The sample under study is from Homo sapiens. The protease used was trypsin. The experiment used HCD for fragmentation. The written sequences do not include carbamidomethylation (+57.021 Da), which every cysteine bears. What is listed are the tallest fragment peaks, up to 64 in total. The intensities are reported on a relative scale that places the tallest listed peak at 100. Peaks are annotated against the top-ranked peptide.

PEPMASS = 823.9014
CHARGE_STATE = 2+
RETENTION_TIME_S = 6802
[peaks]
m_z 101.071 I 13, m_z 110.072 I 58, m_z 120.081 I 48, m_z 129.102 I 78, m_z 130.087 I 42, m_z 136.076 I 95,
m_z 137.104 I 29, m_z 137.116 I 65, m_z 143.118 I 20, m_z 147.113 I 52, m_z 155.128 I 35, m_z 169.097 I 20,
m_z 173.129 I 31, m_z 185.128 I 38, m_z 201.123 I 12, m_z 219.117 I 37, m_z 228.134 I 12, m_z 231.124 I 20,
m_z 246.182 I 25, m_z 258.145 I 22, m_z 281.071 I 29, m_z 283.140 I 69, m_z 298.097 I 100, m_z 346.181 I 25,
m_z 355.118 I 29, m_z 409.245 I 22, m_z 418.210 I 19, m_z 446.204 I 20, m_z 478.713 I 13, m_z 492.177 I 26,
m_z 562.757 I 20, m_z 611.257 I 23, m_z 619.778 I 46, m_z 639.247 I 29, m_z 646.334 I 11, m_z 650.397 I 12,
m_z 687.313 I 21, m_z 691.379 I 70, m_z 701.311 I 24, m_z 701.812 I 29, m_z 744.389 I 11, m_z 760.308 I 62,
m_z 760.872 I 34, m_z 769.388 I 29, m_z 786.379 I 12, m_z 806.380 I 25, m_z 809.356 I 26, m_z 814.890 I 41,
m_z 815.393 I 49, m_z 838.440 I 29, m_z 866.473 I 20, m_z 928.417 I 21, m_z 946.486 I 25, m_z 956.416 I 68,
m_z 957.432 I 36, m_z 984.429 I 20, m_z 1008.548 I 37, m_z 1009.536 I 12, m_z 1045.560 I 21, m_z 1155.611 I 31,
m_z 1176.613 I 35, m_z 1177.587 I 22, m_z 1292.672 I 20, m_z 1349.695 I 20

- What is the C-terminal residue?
  Lysine [K].

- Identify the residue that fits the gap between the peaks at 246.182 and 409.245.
  The separation is 163.063, consistent with tyrosine (Y) at residue mass 163.063.

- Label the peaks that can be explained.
  298.097 (b2) | 136.076 (Imm-Y) | 129.102 (y1-H2O) | 691.379 (y6) | 283.140 (internal PAN) | 956.416 (b8) | 110.072 (Imm-H) | 147.113 (y1) | 815.393 (precursor-NH3++) | 120.081 (Imm-F) | 619.778 (b11++) | 130.087 (y1-NH3) | 814.890 (precursor-H2O++) | 1008.548 (y9) | 1155.611 (y10) | 701.812 (b12++ isotope) | 355.118 (b3) | 639.247 (b5) | 838.440 (y7) | 809.356 (b7) | 492.177 (b4) | 246.182 (y2) | 701.311 (b12++) | 611.257 (b11-NH3++) | 409.245 (y3) | 1292.672 (y11) | 562.757 (b10++) | 446.204 (internal PANY) | 169.097 (internal PA) | 1349.695 (y12) | 478.713 (b8++)

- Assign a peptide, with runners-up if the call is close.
  CHGHFGLFPANYVK (99%)

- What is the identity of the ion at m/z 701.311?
  At m/z 701.311 the ion is b12++, which denotes the first 12 residues (CHGHFGLFPANY), charge 2+.

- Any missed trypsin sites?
  No missed cleavages.